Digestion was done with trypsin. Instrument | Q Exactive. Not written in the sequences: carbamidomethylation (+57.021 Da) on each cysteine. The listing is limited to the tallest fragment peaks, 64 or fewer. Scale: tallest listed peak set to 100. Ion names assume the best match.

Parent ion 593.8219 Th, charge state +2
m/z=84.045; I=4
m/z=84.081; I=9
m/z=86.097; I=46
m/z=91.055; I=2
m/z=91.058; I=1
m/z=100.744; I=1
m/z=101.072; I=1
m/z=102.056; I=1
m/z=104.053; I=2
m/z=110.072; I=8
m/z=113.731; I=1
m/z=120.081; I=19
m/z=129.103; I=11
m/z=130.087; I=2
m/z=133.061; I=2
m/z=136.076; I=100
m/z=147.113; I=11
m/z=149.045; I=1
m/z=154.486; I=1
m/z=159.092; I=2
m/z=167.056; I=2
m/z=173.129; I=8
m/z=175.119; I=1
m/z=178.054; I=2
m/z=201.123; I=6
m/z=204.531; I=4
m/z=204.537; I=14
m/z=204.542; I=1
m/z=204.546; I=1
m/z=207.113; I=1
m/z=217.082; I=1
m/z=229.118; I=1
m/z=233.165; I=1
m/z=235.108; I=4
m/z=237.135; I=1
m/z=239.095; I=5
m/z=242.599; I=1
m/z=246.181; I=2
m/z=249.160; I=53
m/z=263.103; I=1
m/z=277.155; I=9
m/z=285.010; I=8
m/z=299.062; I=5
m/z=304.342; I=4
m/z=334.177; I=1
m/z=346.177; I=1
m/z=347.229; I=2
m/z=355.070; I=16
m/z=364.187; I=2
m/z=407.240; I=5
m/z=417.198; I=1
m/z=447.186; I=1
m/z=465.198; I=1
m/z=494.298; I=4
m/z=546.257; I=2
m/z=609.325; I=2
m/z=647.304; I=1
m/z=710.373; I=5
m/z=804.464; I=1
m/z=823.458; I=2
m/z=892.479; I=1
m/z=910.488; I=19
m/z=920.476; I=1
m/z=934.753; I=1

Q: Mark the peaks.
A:
- 147.113: y(1)
- 246.181: y(2)
- 347.229: y(3)
- 494.298: y(4)
- 609.325: y(5)
- 710.373: y(6)
- 823.458: y(7)
- 910.488: y(8)
- 277.155: b(2)
- 364.187: b(3)
- 129.103: y(1)-H2O
- 130.087: y(1)-NH3
- 892.479: y(8)-H2O
- 346.177: b(3)-H2O
- 249.160: a(2)
- 173.129: LS-CO internal
- 201.123: LS internal
- 217.082: TD internal
- 235.108: DF-CO internal
- 263.103: DF internal
- 417.198: SLTD internal
- 465.198: TDFT internal
- 84.081: Imm-K-NH3
- 86.097: Imm-L/I
- 120.081: Imm-F
- 136.076: Imm-Y

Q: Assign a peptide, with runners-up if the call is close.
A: YLSLTDFTVK
Posterior probability: 99%

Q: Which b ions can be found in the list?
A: b2 and b3.

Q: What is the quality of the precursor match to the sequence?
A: Compared with the calculated m/z (593.8213), the error amounts to +0.9 ppm.

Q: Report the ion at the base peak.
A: The peak at m/z 136.076 comes from Imm-Y, that is, the immonium ion of tyrosine.

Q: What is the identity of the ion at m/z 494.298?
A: That's y(4) at m/z 494.298, in other words the last 4 residues (FTVK), charge 1+.